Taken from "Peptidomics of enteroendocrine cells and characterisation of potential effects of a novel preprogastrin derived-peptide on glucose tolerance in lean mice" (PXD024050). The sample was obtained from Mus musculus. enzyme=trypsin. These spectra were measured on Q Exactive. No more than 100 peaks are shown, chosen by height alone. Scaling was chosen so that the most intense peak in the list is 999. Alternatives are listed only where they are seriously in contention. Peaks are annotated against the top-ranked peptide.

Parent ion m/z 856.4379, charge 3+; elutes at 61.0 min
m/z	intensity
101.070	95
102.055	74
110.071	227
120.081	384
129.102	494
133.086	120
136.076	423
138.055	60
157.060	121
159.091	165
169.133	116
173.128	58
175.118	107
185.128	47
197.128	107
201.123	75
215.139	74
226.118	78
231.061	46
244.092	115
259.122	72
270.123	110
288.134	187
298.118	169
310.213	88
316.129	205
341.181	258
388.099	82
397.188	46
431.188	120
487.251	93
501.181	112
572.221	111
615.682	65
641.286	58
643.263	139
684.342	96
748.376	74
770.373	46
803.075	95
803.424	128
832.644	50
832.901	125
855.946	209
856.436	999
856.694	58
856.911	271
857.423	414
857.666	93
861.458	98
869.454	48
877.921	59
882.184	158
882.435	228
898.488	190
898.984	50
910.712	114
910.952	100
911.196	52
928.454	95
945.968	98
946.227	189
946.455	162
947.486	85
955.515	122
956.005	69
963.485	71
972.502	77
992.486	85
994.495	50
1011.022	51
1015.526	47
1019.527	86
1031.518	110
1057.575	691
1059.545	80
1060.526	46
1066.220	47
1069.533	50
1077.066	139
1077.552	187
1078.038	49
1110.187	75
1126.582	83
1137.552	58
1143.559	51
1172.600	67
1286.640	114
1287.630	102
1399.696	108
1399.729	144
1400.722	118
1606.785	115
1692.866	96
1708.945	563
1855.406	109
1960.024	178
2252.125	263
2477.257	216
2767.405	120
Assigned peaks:
ion	m/z
prec(3+)	856.44
y9	1057.58
y15	1708.95
y20	2252.13
b2	316.13
y16(2+)	898.49
a2	288.13
b2-18	298.12
imm. W	159.09
y12	1399.73
y19(2+)	1077.07
y17(2+)	955.52
y12 isotope	1400.72
y11	1286.64
y1	175.12
y7	861.46
imm. Q	101.07
internal PVL	310.21
y18(2+)	1019.53
y20(2+)	1126.58
a1	102.06
y6	748.38
y10	1172.60
y18-17(2+)	1011.02
y16(2+) isotope	898.98
b3-18	397.19
Proposed peptide: EWVDQNSPVLLNDPVLC(+57.02)DVAKR (prob. 0.99)
Modifications: carbamidomethylation on C17
Molecular formula: C112H179N31O36S
Precursor error: +2.7 ppm
Intensity explained: 36%
From protein: Aldo-keto reductase family 1, member C12 (Akr1c12, Q91X42)
Position in protein: 226-247
Species: Mus musculus